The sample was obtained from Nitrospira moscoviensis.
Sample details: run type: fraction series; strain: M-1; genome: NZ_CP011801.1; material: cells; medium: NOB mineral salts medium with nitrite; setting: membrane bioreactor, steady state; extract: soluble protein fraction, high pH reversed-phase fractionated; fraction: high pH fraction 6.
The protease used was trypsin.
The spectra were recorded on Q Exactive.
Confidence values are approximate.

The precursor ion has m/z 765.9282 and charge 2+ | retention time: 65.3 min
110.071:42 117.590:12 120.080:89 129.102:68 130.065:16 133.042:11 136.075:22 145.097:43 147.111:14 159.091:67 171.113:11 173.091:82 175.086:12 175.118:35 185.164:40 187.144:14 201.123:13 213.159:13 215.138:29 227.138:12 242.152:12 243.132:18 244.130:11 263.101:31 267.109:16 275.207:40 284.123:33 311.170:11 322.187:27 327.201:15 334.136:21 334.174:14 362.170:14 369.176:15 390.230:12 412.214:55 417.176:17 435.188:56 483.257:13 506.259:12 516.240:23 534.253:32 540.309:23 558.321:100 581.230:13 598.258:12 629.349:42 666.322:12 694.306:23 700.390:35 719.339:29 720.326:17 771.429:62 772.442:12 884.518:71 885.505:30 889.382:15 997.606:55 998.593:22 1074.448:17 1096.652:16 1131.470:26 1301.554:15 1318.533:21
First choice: TAFDVILAAAPADKK (almost certain, 99%)
Calculated mass: 1529.8453 Da; Matched intensity: 62%; Cleavages seen: 11 of 14; From protein: Multifunctional fusion protein (rplJL, A0A0K2G9H7); Protein positions: 243-257; Precursor neutral mass: 1529.842 Da; Stretches of unproven order: T1-A2, F3-D4, P11-A12
Ion assignments:
110.071 42 none
117.590 12 none
120.080 89 immonium F
129.102 68 y1-H2O
130.065 16 none
133.042 11 none
136.075 22 none
145.097 43 a2
147.111 14 y1
159.091 67 none
171.113 11 none
173.091 82 b2
175.086 12 none
175.118 35 none
185.164 40 int(VI-CO)
187.144 14 none
201.123 13 none
213.159 13 int(VI)
215.138 29 none
227.138 12 none
242.152 12 none
243.132 18 none
244.130 11 none
263.101 31 int(FD)
267.109 16 none
275.207 40 y2
284.123 33 int(PAD)
311.170 11 int(AAAP)
322.187 27 none
327.201 15 int(LAAA)
334.136 21 int(AFD)
334.174 14 none
362.170 14 int(FDV)
369.176 15 none
390.230 12 y3
412.214 55 int(PADK)
417.176 17 b4-H2O
435.188 56 b4
483.257 13 none
506.259 12 a5
516.240 23 b5-H2O
534.253 32 b5
540.309 23 y5-H2O
558.321 100 y5
581.230 13 none
598.258 12 none
629.349 42 y6
666.322 12 none
694.306 23 none
700.390 35 y7
719.339 29 none
720.326 17 none
771.429 62 y8
772.442 12 none
884.518 71 y9
885.505 30 none
889.382 15 none
997.606 55 y10
998.593 22 none
1074.448 17 none
1096.652 16 y11
1131.470 26 none
1301.554 15 none
1318.533 21 none